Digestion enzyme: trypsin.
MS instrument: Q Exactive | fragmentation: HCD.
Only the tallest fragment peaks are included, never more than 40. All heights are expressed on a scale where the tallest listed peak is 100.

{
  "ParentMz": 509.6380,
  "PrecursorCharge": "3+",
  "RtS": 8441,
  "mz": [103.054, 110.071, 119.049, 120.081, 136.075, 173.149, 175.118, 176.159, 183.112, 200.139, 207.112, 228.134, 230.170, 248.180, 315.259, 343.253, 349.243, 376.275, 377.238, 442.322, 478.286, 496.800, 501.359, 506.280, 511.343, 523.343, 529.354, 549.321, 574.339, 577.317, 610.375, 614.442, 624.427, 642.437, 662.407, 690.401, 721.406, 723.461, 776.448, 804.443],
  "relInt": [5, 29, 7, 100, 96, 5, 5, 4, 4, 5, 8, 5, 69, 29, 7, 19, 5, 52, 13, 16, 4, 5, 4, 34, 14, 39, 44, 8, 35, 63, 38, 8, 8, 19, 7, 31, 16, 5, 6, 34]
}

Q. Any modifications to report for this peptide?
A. Yes, the peptide carries a TMT 6/10/11-plex tag on the N-terminus and a TMT 6/10/11-plex tag on K9.

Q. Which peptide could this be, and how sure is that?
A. [TMT6plex]-FEALNLSFK[TMT6plex]
Estimated confidence: very high, 99%

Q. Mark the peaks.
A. 120.081: immonium F, 200.139: int(LN-CO), 228.134: int(LN), 230.170: intact tag, 349.243: a1, 376.275: y1, 377.238: b1, 478.286: a2, 506.280: b2, 523.343: y2, 549.321: a3, 577.317: b3, 610.375: y3, 662.407: a4, 690.401: b4, 723.461: y4, 776.448: a5, 804.443: b5

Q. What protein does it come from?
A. POU domain, class 2, transcription factor 1 (Pou2f1, P25425), residues 330 to 338 (not unique: other genes encoding it, 2).